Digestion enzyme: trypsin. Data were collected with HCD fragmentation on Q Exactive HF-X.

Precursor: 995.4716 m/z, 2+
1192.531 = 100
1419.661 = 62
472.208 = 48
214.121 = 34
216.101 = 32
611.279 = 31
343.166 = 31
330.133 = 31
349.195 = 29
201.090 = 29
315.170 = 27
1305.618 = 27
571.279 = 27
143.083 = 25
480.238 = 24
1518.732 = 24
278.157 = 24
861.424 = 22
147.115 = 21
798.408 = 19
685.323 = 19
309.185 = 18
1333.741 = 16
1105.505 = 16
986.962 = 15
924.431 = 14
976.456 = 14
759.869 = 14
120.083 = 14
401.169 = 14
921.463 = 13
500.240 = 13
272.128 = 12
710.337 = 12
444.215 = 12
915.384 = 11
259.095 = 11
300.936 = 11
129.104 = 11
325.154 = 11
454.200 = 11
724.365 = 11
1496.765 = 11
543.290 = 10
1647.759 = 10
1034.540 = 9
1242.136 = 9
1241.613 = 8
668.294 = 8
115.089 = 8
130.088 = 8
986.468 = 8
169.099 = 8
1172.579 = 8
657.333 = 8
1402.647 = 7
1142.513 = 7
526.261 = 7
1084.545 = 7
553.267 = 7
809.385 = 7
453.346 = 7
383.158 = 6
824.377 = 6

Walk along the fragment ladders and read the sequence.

Neutral mass 1988.929 Da (precursor m/z 995.4716, 2+).

Reading from the C-terminal end, the y series starts at water plus a proton (19.018):
y1 147.115: +128.097 = K
y2 278.157: +131.042 = M
y3 349.195: +71.038 = A
y4 480.238: +131.043 = M
y5 611.279: +131.041 = M
y6 724.365: +113.086 = L/I
y7 861.424: +137.059 = H
y8 976.456: +115.032 = D
y9 1105.505: +129.049 = E
y10 1192.531: +87.026 = S
y11 1305.618: +113.087 = L/I
y12 1419.661: +114.043 = N
y13 1518.732: +99.071 = V
Difference between MH+ and the last y ion: 471.20 = an unresolved gap

The b ladder begins at 1.007 (a proton) and is read from the N-terminus:
b2 143.083: +142.076 = perhaps A + A
b3 214.121: +71.038 = A
b4 343.166: +129.045 = E
b5 472.208: +129.042 = E
b6 571.279: +99.071 = V
b7 685.323: +114.044 = N
b8 798.408: +113.085 = L/I

These steps get as far as [142.076 Da]AEEVNLSEDHLMMAMK, leaving the gaps open. Leu and Ile weigh the same, so both are written L.

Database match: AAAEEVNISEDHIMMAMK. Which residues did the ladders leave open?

142.076 Da is AA, whose residues add up to 142.074.
The peptide's calculated mass is 1988.901 Da.

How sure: 99%
Assigned peaks: y_1 = 147.115; y_2 = 278.157; y_3 = 349.195; y_4 = 480.238; y_5 = 611.279; y_6 = 724.365; y_7 = 861.424; y_8 = 976.456; y_9 = 1105.505; y_10 = 1192.531; y_11 = 1305.618; y_12 = 1419.661; y_12++ = 710.337; y_13 = 1518.732; y_13++ = 759.869; y_16++ = 924.431; b_2 = 143.083; b_3 = 214.121; b_4 = 343.166; b_5 = 472.208; b_6 = 571.279; b_7 = 685.323; b_8 = 798.408; y_1-H2O = 129.104; y_1-NH3 = 130.088; b_4-H2O = 325.154; b_5-H2O = 454.200; b_6-H2O = 553.267; b_7-NH3 = 668.294; a_2 = 115.089; a_4 = 315.170; a_5 = 444.215; a_7 = 657.333; parent-H2O++ = 986.468; parent-NH3++ = 986.962; internal AE = 201.090; internal EE = 259.095; internal AAE = 272.128; internal AEE = 330.133; internal AAEE = 401.169